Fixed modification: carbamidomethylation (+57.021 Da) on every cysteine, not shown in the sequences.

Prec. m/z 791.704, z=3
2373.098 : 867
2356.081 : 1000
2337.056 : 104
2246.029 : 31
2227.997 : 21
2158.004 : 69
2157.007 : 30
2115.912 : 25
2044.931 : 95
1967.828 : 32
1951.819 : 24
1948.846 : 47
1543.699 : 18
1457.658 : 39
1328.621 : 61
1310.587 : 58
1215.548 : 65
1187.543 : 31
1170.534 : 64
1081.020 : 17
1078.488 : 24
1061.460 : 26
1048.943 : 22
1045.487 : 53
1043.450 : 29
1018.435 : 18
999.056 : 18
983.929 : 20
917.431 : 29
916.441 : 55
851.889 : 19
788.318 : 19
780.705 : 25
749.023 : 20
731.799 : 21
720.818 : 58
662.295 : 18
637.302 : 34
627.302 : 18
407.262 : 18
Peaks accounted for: 2373.10 precursor | 2044.93 y18 | 2158.00 y19 | 1215.55 b11 | 1328.62 b12 | 720.82 b13-NH3 2+ | 1310.59 b12-H2O | 916.44 y8 | 1045.49 y9 | 1948.85 b18-H2O | 1457.66 b13 | 637.30 b6-NH3 | 1187.54 a11 | 1061.46 b10-NH3 | 1078.49 b10 | 1048.94 b19-NH3 2+ | 2228.00 y20-NH3 | 749.02 y20 3+ | 983.93 b18 2+ | 851.89 y15-NH3 2+ | 407.26 y3
Likeliest peptide: QSISTHSSYSHLESYSGN(+0.98)FLK [85%]
Calculated mass: 2372.0921 Da
Intensity explained: 53%
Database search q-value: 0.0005
Source protein: Collagen alpha-5(VI) chain (Col6a5, A6H584)
Precursor neutral mass: 2372.090 Da

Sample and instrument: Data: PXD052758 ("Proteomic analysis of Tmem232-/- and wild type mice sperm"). The sample material stems from Mus musculus. Experimental condition: material: sperm from caudal epididymis; time: 8 weeks old; multiplexed genotypes: Tmem232 knockout and wild type. The enzyme used for digestion was trypsin. Acquisition was done on timsTOF Pro. Fragment m/z values are singly charged equivalents where a charge could be assigned, and as recorded otherwise.